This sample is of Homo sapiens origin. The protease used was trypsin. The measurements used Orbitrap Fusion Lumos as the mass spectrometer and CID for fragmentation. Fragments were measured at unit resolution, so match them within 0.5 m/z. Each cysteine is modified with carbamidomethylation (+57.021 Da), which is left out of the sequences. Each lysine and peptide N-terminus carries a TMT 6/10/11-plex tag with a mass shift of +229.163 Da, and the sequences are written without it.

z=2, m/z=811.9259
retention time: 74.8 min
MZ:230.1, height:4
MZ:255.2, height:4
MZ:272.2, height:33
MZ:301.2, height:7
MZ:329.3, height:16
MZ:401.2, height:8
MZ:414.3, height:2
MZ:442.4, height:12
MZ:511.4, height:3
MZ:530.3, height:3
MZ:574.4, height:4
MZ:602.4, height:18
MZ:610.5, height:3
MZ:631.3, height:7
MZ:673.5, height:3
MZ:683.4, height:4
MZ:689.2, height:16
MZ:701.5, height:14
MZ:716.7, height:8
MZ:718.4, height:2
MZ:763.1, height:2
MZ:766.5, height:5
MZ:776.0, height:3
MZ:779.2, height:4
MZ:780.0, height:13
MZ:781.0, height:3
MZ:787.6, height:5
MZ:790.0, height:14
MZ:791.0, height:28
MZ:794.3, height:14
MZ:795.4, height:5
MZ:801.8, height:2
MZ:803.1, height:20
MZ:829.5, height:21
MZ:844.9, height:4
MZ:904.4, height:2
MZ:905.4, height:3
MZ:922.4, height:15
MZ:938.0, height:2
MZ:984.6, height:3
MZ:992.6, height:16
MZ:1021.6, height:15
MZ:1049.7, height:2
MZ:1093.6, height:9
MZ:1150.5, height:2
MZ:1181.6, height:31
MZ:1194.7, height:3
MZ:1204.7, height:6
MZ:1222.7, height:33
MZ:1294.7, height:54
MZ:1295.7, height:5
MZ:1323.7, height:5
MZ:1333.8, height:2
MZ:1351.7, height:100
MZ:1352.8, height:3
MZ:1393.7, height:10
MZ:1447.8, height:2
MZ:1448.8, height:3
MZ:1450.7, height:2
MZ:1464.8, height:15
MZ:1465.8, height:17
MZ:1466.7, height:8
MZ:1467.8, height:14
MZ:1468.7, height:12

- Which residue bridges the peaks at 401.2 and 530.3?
  The spacing of 129.1 matches glutamate (E), whose residue mass is 129.0.

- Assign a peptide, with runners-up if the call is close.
  VLCVQYTEEPR, 99%

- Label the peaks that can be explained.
  y2-NH3 at 255.2, y2 at 272.2, a1 at 301.2, b1 at 329.3, y3 at 401.2, a2 at 414.3, b2 at 442.4, y8++ at 511.4, y4 at 530.3, a3 at 574.4, b3 at 602.4, y5 at 631.3, a4 at 673.5, b4-H2O at 683.4, b4 at 701.5, y6 at 794.3, y6 isotope at 795.4, p-H2O++ at 803.1, b5 at 829.5, y7-H2O at 904.4, y7-NH3 at 905.4, y7 at 922.4, b6 at 992.6, y8 at 1021.6, b7 at 1093.6, y9 at 1181.6, a8 at 1194.7, b8-H2O at 1204.7, b8 at 1222.7, y10 at 1294.7, y10 isotope at 1295.7, a9 at 1323.7, b9-H2O at 1333.8, b9 at 1351.7, b9 isotope at 1352.8, b10 at 1448.8

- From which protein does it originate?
  DnaJ homolog subfamily C member 9 (DNAJC9, Q8WXX5), residues 148 to 158.

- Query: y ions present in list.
  y2, y3, y4, y5, y6, y7, y8, y9 and y10.

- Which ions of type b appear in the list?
  b1, b2, b3, b4, b5, b6, b7, b8, b9 and b10.

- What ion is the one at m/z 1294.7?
  m/z 1294.7 = y10; the last 10 residues (LCVQYTEEPR), charge 1+.